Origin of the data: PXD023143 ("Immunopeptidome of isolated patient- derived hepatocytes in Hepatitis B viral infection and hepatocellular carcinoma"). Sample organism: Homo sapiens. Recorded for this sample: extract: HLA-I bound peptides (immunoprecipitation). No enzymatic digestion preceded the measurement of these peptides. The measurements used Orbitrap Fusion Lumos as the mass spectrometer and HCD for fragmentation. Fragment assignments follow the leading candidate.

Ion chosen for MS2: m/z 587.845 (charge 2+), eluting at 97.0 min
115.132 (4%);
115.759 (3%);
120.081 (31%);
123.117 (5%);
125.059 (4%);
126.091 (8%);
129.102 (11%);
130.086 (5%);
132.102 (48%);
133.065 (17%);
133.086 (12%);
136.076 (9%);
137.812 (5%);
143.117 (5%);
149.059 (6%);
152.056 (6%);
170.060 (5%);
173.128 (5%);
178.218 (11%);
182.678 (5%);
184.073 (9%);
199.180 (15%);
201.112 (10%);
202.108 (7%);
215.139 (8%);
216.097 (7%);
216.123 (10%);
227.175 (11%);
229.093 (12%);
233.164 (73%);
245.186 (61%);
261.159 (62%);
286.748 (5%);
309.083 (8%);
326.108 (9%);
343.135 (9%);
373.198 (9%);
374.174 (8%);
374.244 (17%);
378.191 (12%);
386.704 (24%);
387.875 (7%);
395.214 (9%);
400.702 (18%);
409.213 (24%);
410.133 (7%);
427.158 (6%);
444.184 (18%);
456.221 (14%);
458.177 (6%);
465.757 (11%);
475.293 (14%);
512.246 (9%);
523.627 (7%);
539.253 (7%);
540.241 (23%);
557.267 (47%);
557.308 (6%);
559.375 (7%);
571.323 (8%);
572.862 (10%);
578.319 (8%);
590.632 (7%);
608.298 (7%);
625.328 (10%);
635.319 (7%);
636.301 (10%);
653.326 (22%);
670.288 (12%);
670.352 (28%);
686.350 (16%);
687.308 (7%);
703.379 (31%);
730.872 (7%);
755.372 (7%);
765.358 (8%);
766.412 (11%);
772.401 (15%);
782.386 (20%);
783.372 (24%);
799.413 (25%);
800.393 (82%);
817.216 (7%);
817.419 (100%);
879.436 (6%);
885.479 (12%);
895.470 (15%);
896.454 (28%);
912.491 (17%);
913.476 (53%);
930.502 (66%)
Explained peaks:
m/z 120.081: imm(F)
m/z 132.102: y1
m/z 215.139: internal-LT
m/z 216.097: internal-TN
m/z 227.175: y2-H2O
m/z 229.093: internal-NN
m/z 233.164: a2
m/z 245.186: y2
m/z 261.159: b2
m/z 343.135: internal-NNN
m/z 374.244: b3
m/z 444.184: internal-TNNN
m/z 456.221: internal-NNNL
m/z 475.293: b4
m/z 571.323: b5-H2O
m/z 686.350: b6-NH3
m/z 703.379: b6
m/z 799.413: b7-H2O
m/z 800.393: b7-NH3
m/z 817.419: b7
m/z 912.491: b8-H2O
m/z 913.476: b8-NH3
m/z 930.502: b8
What it could be:
* FLLTNNNLLL 99%
Mods: none
Formula: C55H91N13O15
Explained intensity: 52%
Bond coverage: 7 of 9
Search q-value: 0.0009
Observed mass: 1173.675 Da
Stretches of unproven order: F1-L2